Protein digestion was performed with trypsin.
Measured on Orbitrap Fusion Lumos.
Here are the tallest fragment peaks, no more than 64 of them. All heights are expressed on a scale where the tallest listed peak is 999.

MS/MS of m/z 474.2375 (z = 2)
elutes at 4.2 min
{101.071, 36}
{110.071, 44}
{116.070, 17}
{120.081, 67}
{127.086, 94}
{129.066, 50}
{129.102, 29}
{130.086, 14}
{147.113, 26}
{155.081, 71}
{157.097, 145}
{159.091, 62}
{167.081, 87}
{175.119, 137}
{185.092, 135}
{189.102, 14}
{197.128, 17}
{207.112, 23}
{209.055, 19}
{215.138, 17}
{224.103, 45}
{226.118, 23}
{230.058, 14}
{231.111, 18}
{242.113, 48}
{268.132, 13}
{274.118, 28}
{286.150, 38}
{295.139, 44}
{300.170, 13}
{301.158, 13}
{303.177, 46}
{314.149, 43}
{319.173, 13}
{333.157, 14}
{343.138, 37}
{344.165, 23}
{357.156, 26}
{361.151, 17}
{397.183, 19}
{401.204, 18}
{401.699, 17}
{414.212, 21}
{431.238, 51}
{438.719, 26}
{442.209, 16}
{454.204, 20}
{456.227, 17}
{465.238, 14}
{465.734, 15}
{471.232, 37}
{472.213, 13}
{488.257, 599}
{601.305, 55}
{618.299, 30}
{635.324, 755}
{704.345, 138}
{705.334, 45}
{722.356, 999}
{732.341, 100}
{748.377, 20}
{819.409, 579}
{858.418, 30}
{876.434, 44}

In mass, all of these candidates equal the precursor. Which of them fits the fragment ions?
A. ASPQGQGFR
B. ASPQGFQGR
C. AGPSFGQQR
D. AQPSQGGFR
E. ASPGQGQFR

C. The b and y ion matches total 3 for A, 3 for B, 11 for C, 4 for D and 4 for E.

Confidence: 0.99
Fragment assignments: 101.071 is a2, 120.081 is imm(F), 127.086 is internal GP-CO, 129.066 is b2, 155.081 is internal GP, 157.097 is internal PS-CO, 167.081 is internal PS-H2O, 175.119 is y1, 185.092 is internal PS, 224.103 is internal GPS-H2O, 226.118 is b3, 242.113 is internal GPS, 286.150 is y2-NH3, 295.139 is b4-H2O, 303.177 is y2, 333.157 is internal FGQ, 401.204 is y7-H2O^2, 401.699 is y7-NH3^2, 414.212 is y3-NH3, 431.238 is y3, 438.719 is y8^2, 442.209 is b5-H2O, 471.232 is y4-NH3, 488.257 is y4, 618.299 is y5-NH3, 635.324 is y5, 704.345 is y6-H2O, 705.334 is y6-NH3, 722.356 is y6, 819.409 is y7, 858.418 is y8-H2O, 876.434 is y8